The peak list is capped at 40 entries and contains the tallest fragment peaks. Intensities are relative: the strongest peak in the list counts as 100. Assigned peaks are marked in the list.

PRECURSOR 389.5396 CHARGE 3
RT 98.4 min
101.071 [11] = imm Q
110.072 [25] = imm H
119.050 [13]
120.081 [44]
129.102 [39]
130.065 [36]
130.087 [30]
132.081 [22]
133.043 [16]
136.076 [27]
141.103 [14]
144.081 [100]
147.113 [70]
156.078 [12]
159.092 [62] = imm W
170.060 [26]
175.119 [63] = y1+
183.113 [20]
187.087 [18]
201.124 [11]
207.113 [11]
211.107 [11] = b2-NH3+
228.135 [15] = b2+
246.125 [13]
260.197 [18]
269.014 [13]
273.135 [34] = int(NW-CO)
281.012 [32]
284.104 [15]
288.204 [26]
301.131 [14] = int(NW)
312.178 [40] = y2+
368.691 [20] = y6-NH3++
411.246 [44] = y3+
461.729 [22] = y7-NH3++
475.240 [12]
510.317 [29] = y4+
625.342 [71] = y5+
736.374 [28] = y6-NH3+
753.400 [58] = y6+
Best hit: INWQDVVHR [0.99]
Calculated mass: 1165.5992 Da
Backbone bonds with an ion: 7 of 8
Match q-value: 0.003
Neutral mass: 1165.597 Da
Cleavage: one end was not made by the enzyme
Residues whose order the peaks leave open: I1-N2

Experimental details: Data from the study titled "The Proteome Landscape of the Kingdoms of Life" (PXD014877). Enzyme used for proteolysis: trypsin. MS instrument: Q Exactive | fragmentation: HCD.